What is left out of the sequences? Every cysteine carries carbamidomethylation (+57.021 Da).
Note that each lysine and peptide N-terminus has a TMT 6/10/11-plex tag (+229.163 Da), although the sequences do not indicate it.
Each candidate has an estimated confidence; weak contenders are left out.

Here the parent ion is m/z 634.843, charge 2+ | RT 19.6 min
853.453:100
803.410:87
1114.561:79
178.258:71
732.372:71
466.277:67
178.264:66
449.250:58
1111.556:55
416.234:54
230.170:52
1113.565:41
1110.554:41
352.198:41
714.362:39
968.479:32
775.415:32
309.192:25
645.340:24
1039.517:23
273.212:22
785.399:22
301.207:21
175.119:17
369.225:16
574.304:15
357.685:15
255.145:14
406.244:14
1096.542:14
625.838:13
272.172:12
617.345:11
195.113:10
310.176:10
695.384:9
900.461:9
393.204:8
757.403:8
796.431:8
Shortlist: {"ADGTASAPPPR": "near certain"}
Theoretical neutral mass: 1267.6724 Da | Share of listed intensity explained: 65% | Bonds covered: 10 of 10 | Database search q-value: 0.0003 | Neutral mass: 1267.671 Da
Matched peaks:
mz,ion
175.12,y1 +R
272.17,y2 +P
369.23,y3 +P
466.28,y4 +P
695.38,y7 +ASA
796.43,y8 +T
853.45,y9 +G
968.48,y10 +D
301.21,b1 +A
416.23,b2 +D
574.30,b4 +GT
645.34,b5 +A
732.37,b6 +S
803.41,b7 +A
900.46,b8 +P
255.15,y2-NH3
352.20,y3-NH3
449.25,y4-NH3
714.36,b6-H2O
785.40,b7-H2O
273.21,a1
617.35,a5
775.42,a7
625.84,parent-H2O++
195.11,int. PP
230.17,tag ion

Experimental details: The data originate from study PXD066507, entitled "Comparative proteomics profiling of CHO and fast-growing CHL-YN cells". The sample originates from Cricetulus griseus. The study compares the proteomes of antibody-producing Chinese hamster lung (CHL-YN) cells, antibody-producing CHO-K1 cells and Chinese hamster lung tissue. The aim is to find which features of the fast-growing CHL-YN host come from the tissue and which are unique to the cell line. Biological triplicates of each group were TMT10plex-labelled, pooled and fractionated into 24 fractions, so each run holds all groups. Experimental condition: tmt channels: CHO-K1-IgG cells, CHL-YN-IgG cells, lung tissue (triplicates); fraction: 23. The enzyme used for digestion was trypsin. MS/MS on Orbitrap Fusion Lumos, fragmentation by HCD.